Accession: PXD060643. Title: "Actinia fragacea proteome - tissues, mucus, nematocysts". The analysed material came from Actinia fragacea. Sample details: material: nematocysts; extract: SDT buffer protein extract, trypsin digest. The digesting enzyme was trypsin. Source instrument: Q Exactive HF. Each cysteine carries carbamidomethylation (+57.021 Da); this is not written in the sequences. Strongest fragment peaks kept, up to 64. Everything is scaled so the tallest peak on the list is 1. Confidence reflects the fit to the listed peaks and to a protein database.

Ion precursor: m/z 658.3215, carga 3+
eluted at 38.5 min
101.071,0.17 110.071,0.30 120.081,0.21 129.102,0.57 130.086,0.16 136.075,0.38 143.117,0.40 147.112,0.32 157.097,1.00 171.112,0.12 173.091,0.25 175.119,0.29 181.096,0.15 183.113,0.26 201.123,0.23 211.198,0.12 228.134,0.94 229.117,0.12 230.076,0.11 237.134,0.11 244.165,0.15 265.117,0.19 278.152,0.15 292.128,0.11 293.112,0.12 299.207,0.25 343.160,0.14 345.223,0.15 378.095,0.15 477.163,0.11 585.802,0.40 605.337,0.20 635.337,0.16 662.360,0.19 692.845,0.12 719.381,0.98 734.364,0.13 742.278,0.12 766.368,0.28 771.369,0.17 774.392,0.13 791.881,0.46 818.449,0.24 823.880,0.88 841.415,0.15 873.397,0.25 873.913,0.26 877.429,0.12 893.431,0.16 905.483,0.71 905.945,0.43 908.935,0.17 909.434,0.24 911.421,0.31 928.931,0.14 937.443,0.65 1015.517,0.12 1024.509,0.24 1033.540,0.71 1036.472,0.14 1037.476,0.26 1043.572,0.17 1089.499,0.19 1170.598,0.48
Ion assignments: 175.119 -> y1 | 345.223 -> y3 | 605.337 -> y5 | 662.360 -> y6 | 719.381 -> y7 | 818.449 -> y8 | 905.483 -> y9 | 1033.540 -> y10 | 1170.598 -> y11 | 585.802 -> y11^2+ | 635.337 -> y12^2+ | 692.845 -> y13^2+ | 766.368 -> y14^2+ | 823.880 -> y15^2+ | 908.935 -> y17^2+ | 937.443 -> y18^2+ | 157.097 -> b2 | 228.134 -> b3 | 734.364 -> y14-CH4SO^2+ | 791.881 -> y15-CH4SO^2+ | 928.931 -> y18-NH3^2+ | 129.102 -> a2 | 143.117 -> AV-CO internal | 171.112 -> AV internal | 237.134 -> VH internal | 343.160 -> GAVD internal | 378.095 -> DM(ox)D internal | 477.163 -> VDM(ox)D internal | 101.071 -> Q immonium | 110.071 -> H immonium | 136.075 -> Y immonium | 909.434 -> y17^2+ M+1
Putative peptide: VGAVDM(ox)DVHQSVGGPYGIR
Reliability: very high
PTMs: oxidation on M6
Calculated mass: 1971.9473 Da
Matched intensity: 66%
Cleavages seen: 16 of 18
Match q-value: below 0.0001
Residues the ladder does not order: P15-Y16, G17-I18